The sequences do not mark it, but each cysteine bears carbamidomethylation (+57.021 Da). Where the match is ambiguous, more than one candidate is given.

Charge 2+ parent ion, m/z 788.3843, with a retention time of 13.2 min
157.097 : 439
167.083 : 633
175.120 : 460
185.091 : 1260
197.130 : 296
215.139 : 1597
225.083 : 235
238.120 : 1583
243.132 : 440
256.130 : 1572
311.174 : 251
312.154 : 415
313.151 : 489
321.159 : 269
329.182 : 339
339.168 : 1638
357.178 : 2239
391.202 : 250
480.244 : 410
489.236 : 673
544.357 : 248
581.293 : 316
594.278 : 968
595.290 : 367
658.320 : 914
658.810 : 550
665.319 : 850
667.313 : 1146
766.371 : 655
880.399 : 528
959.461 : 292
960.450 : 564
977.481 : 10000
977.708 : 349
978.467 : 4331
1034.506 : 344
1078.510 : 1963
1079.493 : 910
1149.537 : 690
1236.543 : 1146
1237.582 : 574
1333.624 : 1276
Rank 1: ELPSATPNTAGSSSTR
Assignment confidence: confident, 99%
Runners-up: none close
Mods: none; Molecular formula: C63H106N20O27; Intensity explained: 68%; Backbone bonds with an ion: 9 of 15; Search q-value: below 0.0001; Protein match: Protein MENT (MENT, Q9BUN1); Location: 123-138; Species: Homo sapiens; Order not shown by the fragments: E1-L2, P3-S4, G11-T15
Annotation: 157.097 -> internal PS-28, 175.120 -> y1, 185.091 -> internal PS, 215.139 -> a2, 243.132 -> b2, 256.130 -> internal PSA, 313.151 -> internal TPN, 357.178 -> internal PSAT, 480.244 -> b5-18, 489.236 -> y10(2+), 581.293 -> b6-18, 594.278 -> y6, 658.320 -> y14-18(2+), 658.810 -> y14-17(2+), 665.319 -> y7, 667.313 -> y14(2+), 766.371 -> y8, 880.399 -> y9, 959.461 -> y10-18, 960.450 -> y10-17, 977.481 -> y10, 1078.510 -> y11, 1149.537 -> y12, 1333.624 -> y14

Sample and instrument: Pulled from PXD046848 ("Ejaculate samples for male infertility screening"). The biological material was derived from Homo sapiens. Experimental condition: material: spermatozoa; clinical group: healthy normozoospermic fertile. The peptides result from digestion with trypsin. Which instrument? Q Exactive HF.